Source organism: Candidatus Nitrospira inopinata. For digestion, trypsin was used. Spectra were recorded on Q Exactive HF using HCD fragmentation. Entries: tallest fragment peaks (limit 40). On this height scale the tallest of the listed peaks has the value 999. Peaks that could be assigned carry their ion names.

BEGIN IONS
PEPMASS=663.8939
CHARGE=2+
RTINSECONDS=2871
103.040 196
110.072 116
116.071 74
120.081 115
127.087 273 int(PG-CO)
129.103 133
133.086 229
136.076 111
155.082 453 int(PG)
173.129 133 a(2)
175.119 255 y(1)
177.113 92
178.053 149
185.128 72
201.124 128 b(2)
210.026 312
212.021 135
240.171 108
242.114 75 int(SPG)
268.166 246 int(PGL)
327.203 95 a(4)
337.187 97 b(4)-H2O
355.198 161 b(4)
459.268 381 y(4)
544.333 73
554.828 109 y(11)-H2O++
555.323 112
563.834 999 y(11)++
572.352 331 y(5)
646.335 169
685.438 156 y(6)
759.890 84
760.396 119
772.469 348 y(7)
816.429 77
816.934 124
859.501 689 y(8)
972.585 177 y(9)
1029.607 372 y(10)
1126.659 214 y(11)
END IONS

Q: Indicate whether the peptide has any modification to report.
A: Negative.

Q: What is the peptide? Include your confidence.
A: ISPGLSSLLGQVR
Assignment confidence: very high

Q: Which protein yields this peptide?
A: Putative Helicase (C-terminal) (NITINOP_3059, A0A0S4KW37), residues 514 to 526.

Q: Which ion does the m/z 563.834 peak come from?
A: m/z 563.834: y(11)++, the last 11 residues (PGLSSLLGQVR), charge 2+.

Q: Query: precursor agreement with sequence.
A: Computed m/z 663.8906, giving +4.9 ppm error.